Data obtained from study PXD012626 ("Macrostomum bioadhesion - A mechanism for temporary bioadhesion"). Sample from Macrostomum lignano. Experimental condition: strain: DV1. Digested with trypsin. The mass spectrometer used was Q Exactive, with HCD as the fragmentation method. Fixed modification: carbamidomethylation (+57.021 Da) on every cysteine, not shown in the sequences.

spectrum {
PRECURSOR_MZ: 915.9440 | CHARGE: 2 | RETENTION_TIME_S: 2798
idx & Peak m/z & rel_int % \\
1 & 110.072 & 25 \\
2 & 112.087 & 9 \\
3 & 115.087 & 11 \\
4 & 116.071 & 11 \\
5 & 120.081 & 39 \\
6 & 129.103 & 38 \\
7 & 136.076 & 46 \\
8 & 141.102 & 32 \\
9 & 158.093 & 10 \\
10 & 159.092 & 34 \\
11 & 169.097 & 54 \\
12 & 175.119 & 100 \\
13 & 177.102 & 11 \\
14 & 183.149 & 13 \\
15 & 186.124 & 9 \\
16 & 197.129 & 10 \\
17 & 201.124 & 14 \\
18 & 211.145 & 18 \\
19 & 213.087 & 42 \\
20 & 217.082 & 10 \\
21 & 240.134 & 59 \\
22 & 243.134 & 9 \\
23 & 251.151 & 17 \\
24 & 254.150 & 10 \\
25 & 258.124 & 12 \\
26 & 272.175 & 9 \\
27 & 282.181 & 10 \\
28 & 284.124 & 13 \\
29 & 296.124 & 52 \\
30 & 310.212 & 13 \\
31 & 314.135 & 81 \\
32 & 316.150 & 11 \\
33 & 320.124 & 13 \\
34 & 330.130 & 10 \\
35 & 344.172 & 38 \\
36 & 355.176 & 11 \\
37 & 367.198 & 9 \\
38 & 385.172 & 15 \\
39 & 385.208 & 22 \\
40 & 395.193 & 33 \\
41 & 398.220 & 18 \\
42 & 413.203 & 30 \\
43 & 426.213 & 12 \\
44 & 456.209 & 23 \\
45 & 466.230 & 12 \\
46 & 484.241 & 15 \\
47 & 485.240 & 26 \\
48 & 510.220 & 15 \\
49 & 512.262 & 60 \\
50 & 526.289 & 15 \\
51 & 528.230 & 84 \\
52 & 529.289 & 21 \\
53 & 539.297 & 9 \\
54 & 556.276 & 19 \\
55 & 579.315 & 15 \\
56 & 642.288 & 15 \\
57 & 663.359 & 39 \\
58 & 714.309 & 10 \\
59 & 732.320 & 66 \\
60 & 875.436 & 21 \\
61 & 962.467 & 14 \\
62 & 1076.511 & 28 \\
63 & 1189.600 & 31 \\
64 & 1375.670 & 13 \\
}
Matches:
  TDPAAWLNSPDGANFVR (0.99)
Modifications: none
Monoisotopic mass: 1829.8697 Da
Error: +2.1 ppm
Explained intensity: 39%
Bond coverage: 10 of 16
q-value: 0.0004
Observed mass: 1829.873 Da
Residues the ladder does not order: T1-D2, P10-D11, G12-V16
Ions assigned: y1 175.119 | y6 663.359 | y8 875.436 | y9 962.467 | y10 1076.511 | y11 1189.600 | y12 1375.670 | b2 217.082 | b3 314.135 | b4 385.172 | b5 456.209 | b6 642.288 | y1-NH3 158.093 | b3-H2O 296.124 | PAA internal 240.134 | DPA internal 284.124 | PAAW internal 426.213 | PAAWL internal 539.297 | imm R-NH3 112.087 | imm F 120.081 | imm W 159.092